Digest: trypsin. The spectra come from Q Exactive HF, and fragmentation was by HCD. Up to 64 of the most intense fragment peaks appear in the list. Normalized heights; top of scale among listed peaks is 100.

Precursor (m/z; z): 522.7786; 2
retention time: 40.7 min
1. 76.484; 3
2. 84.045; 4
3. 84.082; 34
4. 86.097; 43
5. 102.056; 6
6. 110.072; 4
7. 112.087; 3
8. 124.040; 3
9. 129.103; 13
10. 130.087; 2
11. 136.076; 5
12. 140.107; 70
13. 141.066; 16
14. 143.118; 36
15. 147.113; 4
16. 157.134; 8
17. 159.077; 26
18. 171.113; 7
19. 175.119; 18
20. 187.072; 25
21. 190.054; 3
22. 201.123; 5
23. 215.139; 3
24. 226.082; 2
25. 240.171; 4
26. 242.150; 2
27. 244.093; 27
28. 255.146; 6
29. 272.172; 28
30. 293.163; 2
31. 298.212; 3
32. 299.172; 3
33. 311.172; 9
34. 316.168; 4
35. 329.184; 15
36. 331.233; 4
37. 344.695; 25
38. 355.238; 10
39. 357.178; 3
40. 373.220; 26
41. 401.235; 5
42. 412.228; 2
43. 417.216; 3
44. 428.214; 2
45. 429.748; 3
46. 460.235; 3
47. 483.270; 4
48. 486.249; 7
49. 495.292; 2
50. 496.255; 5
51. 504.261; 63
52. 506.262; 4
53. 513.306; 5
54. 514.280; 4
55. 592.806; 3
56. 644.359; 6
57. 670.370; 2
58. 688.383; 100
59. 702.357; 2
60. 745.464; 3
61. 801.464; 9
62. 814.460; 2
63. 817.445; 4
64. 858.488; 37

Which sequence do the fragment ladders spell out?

A precursor at m/z 522.7786 with charge 2+ means a neutral mass of 1043.543 Da.

For the y series, read from the C-terminus and start from water plus a proton (19.018):
y1 175.119: +156.101 = R
y2 272.172: +97.053 = P
y3 373.220: +101.048 = T
y4 504.261: +131.041 = M
y? 688.383: +184.122 = maybe A + L/I; order not shown
y? 801.464: +113.081 = L/I
y? 858.488: +57.024 = G
End of the y ladder to MH+: 186.06 = maybe W, or A + D, or E + G; order not shown

Reading from the N-terminal end, the b series starts at a proton (1.007):
b? 187.072: +186.065 = maybe W, or A + D, or E + G; order not shown
b? 244.093: +57.021 = G
b? 357.178: +113.085 = L/I

Partial sequence: {186.065}GL{184.122}MTPR. Mass does not tell L from I, so L stands for either.

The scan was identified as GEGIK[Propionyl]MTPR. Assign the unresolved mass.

186.065 = GE (calculated 186.064)
184.122 = K[Propionyl] (calculated 184.121)
Total: 1043.543 Da calculated, 1043.543 Da from the precursor.

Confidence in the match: good
Annotation:
m/z 175.119: y1
m/z 272.172: y2
m/z 373.220: y3
m/z 504.261: y4
m/z 688.383: y5
m/z 344.695: y5^2+
m/z 801.464: y6
m/z 401.235: y6^2+
m/z 858.488: y7
m/z 429.748: y7^2+
m/z 187.072: b2
m/z 244.093: b3
m/z 357.178: b4
m/z 255.146: y2-NH3
m/z 486.249: y4-H2O
m/z 670.370: y5-H2O
m/z 226.082: b3-H2O
m/z 159.077: a2
m/z 329.184: a4
m/z 143.118: GI-CO internal
m/z 171.113: GI internal
m/z 298.212: IK[Propionyl] internal
m/z 316.168: K[Propionyl]M internal
m/z 355.238: GIK[Propionyl] internal
m/z 417.216: K[Propionyl]MT internal
m/z 84.045: imm. E-H2O
m/z 86.097: imm. L/I
m/z 102.056: imm. E
m/z 112.087: imm. R-NH3